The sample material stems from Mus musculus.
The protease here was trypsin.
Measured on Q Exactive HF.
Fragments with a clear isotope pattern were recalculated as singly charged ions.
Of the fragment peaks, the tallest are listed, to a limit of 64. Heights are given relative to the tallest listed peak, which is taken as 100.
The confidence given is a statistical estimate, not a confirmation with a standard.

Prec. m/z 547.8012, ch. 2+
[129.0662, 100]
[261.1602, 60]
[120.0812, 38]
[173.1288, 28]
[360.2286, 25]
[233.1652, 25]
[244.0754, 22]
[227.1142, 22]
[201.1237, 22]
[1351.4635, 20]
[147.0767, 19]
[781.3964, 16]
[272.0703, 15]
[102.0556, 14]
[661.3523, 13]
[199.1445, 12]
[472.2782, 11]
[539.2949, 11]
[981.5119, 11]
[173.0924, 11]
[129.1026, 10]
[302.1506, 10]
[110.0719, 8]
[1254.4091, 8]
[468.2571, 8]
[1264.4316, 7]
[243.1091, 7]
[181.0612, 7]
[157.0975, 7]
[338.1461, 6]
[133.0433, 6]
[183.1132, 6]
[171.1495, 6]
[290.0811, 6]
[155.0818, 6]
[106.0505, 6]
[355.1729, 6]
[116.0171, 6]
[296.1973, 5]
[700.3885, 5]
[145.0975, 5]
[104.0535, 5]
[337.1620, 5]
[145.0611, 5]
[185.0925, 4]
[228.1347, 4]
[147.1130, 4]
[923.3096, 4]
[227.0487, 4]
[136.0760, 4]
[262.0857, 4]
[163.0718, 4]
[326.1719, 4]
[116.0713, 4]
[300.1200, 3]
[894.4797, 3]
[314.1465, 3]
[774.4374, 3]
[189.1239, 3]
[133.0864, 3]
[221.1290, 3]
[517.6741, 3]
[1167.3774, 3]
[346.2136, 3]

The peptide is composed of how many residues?
10 residues.

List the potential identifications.
ISINQALQHA
Posterior probability: 99%

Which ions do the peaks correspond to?
110.0719: imm(H), 173.1288: a2, 183.1132: b2-18, 201.1237: b2, 227.1142: y2, 296.1973: b3-18, 314.1465: internal-NQA, 337.1620: y3-18, 338.1461: y3-17, 355.1729: y3, 468.2571: y4, 539.2949: y5, 781.3964: y7, 894.4797: y8, 981.5119: y9

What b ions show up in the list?
b2.

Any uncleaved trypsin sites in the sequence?
Zero missed sites.

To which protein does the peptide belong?
Serine/threonine-protein kinase PRP4 homolog (Prp4k, Q61136), residues 992 to 1001; it is shared, with other genes numbering 2.